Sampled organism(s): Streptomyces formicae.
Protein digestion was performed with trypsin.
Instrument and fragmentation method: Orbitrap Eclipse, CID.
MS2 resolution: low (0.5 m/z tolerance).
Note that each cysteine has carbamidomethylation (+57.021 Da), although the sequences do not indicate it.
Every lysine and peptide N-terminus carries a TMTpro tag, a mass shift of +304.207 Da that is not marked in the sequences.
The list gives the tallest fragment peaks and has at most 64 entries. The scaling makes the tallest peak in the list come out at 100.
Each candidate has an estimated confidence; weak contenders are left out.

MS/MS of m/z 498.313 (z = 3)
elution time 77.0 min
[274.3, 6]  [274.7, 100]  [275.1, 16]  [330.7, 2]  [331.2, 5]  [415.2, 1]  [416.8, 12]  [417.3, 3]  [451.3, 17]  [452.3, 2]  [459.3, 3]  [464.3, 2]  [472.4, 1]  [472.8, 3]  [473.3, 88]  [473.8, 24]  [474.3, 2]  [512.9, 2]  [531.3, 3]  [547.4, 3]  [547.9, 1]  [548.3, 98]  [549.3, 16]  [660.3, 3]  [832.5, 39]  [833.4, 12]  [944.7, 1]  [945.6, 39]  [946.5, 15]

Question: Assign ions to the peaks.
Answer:
- y1 +K, 451.3
- y2 +P, 548.3
- y2^2+, 274.7
- y3^2+ +L, 331.2
- b3 +LLE, 660.3
- b3^2+, 330.7
- b5 +GD, 832.5
- b5^2+, 416.8
- b6 +L, 945.6
- b6^2+, 473.3
- y6-18^2+, 472.8
- b7-18^2+, 512.9
- y1 isotope, 452.3
- y2 isotope, 549.3
- b6 isotope, 946.5

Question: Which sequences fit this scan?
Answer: LLEGDLPK - 98%

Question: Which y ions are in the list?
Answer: y1, y2 and y3.